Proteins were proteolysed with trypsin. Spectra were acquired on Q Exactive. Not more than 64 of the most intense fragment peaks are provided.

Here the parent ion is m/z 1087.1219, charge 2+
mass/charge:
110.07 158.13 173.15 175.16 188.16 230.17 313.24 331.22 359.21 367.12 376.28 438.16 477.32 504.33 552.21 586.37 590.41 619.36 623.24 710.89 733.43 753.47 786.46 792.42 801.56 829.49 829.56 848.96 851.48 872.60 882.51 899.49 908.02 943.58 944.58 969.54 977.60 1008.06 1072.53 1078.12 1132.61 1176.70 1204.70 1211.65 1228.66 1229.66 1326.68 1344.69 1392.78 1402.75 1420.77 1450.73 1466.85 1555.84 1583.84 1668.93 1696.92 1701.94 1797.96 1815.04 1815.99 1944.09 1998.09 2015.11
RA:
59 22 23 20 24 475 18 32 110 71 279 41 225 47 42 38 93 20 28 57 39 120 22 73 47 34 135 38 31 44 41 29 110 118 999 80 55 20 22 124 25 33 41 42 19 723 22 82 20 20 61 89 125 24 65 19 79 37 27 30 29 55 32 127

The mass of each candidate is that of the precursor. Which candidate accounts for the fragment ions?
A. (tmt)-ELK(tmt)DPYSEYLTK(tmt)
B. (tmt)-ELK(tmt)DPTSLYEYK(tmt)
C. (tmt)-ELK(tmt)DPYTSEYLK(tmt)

A fits best. Counting the matched b and y ions gives 25 for A, 13 for B and 16 for C.

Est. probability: 0.99
Interpreted peaks: tag ion at 230.17; a1 at 331.22; b1 at 359.21; y1 at 376.28; y2 at 477.32; int(LK(tmt)D) at 586.37; y3 at 590.41; b8^2 at 710.89; y4 at 753.47; b9^2 at 792.42; a3 at 801.56; b3 at 829.56; b10^2 at 848.96; y10^2 at 851.48; y5 at 882.51; b11^2 at 899.49; y11^2 at 908.02; b4 at 944.58; y6 at 969.54; prec-H2O^2 at 1078.12; y7 at 1132.61; a6 at 1176.70; b6 at 1204.70; y8-H2O at 1211.65; y8 at 1229.66; y9-H2O at 1326.68; y9 at 1344.69; a8 at 1392.78; b8-H2O at 1402.75; b8 at 1420.77; a9 at 1555.84; b9 at 1583.84; a10 at 1668.93; b10 at 1696.92; y10 at 1701.94; b11 at 1797.96; y11 at 1815.04